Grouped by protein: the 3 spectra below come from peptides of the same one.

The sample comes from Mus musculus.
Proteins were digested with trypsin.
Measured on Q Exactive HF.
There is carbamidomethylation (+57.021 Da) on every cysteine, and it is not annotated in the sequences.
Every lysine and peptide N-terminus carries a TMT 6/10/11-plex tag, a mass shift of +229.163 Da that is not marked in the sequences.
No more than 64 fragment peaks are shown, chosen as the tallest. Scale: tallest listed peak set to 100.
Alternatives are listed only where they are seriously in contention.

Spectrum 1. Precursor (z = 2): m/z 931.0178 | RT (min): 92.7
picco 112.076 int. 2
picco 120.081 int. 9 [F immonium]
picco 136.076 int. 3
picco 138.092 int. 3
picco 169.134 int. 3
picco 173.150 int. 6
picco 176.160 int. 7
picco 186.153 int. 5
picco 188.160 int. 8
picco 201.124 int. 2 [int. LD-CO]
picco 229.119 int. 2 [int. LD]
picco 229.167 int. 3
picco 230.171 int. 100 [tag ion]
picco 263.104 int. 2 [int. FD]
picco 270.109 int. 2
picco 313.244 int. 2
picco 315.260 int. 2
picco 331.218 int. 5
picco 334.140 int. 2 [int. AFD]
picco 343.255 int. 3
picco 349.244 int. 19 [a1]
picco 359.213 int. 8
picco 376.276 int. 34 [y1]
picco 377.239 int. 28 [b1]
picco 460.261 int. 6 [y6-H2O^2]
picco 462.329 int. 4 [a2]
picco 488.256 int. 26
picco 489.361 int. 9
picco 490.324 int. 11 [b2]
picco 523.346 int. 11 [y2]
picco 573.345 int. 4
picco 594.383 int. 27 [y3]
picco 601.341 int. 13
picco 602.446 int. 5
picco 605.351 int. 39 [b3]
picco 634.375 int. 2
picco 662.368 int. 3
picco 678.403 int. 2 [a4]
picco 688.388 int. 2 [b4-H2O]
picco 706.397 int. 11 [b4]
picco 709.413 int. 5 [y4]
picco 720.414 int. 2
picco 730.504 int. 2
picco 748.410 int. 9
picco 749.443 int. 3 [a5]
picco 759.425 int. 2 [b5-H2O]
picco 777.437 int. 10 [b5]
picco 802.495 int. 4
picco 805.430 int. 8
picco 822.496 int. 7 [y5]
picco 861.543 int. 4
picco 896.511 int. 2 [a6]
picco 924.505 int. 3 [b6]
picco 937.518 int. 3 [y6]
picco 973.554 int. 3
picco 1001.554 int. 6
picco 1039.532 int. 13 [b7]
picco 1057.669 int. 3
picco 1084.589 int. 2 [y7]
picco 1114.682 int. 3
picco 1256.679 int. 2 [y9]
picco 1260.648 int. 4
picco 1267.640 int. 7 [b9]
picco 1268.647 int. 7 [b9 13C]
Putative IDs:
- FLDTAFDLDAFK (0.99)

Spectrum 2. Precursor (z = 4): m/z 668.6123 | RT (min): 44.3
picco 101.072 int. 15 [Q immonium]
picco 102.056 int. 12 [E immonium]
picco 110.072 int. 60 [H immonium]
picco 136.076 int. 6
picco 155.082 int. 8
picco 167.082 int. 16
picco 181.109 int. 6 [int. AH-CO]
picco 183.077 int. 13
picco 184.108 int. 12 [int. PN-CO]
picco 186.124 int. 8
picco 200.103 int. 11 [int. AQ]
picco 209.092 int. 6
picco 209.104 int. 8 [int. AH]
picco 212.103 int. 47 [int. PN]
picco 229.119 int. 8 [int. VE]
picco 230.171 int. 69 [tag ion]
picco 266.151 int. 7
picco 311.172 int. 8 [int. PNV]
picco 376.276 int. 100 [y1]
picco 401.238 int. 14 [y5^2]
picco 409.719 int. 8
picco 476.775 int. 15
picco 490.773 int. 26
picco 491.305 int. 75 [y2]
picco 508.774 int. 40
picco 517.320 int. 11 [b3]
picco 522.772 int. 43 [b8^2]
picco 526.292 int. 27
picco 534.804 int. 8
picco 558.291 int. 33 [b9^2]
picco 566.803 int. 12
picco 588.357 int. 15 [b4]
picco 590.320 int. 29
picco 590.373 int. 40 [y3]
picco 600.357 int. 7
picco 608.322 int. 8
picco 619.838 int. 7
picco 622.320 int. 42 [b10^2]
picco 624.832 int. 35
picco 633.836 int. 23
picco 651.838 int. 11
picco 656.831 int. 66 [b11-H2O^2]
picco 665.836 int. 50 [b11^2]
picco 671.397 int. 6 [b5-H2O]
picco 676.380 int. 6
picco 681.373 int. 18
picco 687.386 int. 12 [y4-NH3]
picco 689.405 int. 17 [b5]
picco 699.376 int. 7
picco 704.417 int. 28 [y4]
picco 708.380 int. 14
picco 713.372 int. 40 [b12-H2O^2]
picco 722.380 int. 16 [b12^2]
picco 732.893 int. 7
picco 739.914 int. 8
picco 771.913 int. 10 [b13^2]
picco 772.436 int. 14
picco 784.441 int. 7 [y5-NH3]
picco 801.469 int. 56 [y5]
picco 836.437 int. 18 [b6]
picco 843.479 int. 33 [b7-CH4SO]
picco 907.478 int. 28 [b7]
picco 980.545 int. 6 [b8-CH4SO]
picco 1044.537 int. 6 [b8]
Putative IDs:
- SSLATM(ox)AHAQSLVEAQPNVDK (0.99)

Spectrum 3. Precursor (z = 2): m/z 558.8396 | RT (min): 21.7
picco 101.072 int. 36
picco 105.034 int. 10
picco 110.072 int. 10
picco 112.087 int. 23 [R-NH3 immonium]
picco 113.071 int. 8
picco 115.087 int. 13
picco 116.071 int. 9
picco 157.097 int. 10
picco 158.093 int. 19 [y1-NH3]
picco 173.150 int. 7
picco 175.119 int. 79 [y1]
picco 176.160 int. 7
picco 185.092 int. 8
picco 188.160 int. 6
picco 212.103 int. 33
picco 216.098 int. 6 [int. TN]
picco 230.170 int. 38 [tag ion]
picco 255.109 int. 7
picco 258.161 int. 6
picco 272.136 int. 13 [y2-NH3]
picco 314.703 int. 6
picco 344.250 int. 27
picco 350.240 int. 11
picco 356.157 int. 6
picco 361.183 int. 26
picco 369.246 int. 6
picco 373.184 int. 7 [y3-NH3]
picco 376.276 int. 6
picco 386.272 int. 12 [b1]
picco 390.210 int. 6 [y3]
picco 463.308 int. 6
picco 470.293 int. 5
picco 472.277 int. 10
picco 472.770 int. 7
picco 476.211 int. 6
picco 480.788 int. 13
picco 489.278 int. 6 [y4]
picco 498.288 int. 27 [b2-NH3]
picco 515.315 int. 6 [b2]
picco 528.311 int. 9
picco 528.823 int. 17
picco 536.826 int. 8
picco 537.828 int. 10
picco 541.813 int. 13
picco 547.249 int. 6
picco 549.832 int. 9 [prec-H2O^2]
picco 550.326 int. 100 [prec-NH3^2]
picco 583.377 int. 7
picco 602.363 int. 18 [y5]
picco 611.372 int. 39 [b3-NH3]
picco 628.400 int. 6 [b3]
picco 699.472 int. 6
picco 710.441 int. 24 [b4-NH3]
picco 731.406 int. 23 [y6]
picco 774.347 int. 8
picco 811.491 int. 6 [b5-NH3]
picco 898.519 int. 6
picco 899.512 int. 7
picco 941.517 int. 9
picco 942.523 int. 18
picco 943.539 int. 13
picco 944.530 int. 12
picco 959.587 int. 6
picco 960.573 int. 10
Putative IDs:
- RELVTNR (0.99)

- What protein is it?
  2-oxoglutarate dehydrogenase complex component E1 (Ogdh, Q60597).

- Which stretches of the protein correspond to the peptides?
  SSLATMAHAQSLVEAQPNVDK (102-122), RELVTNR (643-649), FLDTAFDLDAFK (1009-1020).

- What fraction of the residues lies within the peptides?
  40 of 1023 residues (4%).